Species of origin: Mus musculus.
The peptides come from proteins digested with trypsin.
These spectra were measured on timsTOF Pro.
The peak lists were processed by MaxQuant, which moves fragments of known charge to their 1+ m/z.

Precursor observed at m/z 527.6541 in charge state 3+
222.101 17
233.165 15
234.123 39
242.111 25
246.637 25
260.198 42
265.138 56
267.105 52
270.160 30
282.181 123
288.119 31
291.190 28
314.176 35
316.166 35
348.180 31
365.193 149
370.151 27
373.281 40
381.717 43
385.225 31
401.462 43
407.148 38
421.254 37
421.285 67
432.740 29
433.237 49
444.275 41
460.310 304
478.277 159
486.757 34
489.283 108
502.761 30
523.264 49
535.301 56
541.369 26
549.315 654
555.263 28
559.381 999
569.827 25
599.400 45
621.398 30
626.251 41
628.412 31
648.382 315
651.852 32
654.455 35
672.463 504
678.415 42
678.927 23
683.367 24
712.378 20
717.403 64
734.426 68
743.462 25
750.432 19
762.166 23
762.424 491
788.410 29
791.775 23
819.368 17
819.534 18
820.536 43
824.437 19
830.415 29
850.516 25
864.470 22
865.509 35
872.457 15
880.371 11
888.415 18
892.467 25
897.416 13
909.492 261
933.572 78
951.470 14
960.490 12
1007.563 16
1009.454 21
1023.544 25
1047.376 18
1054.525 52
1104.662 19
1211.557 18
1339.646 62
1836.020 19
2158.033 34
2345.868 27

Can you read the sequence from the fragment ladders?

The 3+ precursor at m/z 527.6541 corresponds to a neutral mass of 1579.940 Da.

y ions in order from the C-terminus, measured from water plus a proton (19.018):
y2 260.198: +241.180 = a mass that would fit K + L/I
y3 373.281: +113.083 = L/I
y4 460.310: +87.029 = S
y5 559.381: +99.071 = V
y6 672.463: +113.082 = L/I
y7 819.534: +147.071 = F
y8 933.572: +114.038 = N
Whole peptide (MH+) minus the last y ion: 647.38 = an unassigned stretch

b series (read from the N-terminus; start 1.007, a proton):
b(n) 365.193: +364.186 = an unassigned stretch
b(n) 478.277: +113.084 = L/I
b(n) 549.315: +71.038 = A
b(n) 648.382: +99.067 = V
b(n) 762.424: +114.042 = N
b(n) 909.492: +147.068 = F

Result: <gap 364.186>LAVNFLVSL<gap 241.180>, incomplete where a mass is shown. Any L could be I.

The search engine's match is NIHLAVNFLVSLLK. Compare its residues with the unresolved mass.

The gap of 364.186 is NIH, calculated 364.186.
The gap of 241.180 is LK, calculated 241.179.
Total: 1579.945 Da calculated, 1579.940 Da from the precursor.

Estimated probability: 99%
Fragment annotation: 260.198 [y2], 365.193 [b3], 373.281 [y3], 381.717 [b7^2+], 421.254 [int. HLAV], 460.310 [y4], 478.277 [b4], 541.369 [y5-H2O], 549.315 [b5], 559.381 [y5], 648.382 [b6], 654.455 [y6-H2O], 672.463 [y6], 734.426 [a7], 762.424 [b7], 819.534 [y7], 892.467 [b8-NH3], 909.492 [b8], 933.572 [y8]